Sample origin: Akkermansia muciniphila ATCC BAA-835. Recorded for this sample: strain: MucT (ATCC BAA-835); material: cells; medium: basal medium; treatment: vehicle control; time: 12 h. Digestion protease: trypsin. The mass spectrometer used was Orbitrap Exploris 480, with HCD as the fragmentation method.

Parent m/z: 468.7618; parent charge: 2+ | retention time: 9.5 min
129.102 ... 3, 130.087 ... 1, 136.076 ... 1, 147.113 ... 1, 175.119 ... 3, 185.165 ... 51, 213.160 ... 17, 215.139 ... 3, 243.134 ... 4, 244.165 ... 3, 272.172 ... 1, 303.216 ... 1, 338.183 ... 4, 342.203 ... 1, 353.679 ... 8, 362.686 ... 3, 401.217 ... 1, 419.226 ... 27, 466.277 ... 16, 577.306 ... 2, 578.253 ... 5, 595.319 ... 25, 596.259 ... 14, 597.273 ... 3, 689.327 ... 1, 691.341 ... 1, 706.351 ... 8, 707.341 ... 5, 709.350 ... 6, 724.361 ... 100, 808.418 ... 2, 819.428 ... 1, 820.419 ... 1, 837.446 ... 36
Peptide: VLEEYRK
Assignment confidence: very strong
Could also be: none in contention
Modified residues: none
Molecular formula: C42H69N11O13
Bond coverage: 6 of 6
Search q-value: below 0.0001
Protein match: Uncharacterized protein (Amuc_0326, B2UMW0)
Location: 171-177
Taxon: Akkermansia muciniphila
Measured neutral mass: 935.509 Da
Peaks accounted for: y1-H2O = 129.102; y1-NH3 = 130.087; immonium Y = 136.076; y1 = 147.113; a2 = 185.165; b2 = 213.160; int. LE-CO = 215.139; int. LE = 243.134; y2 = 303.216; b3 = 342.203; y5-H2O 2+ = 353.679; y5 2+ = 362.686; y6 2+ = 419.226; y3 = 466.277; y4-H2O = 577.306; int. EEYR = 578.253; y4 = 595.319; y5-H2O = 706.351; y5-NH3 = 707.341; y5 = 724.361; y6-H2O = 819.428; y6-NH3 = 820.419; y6 = 837.446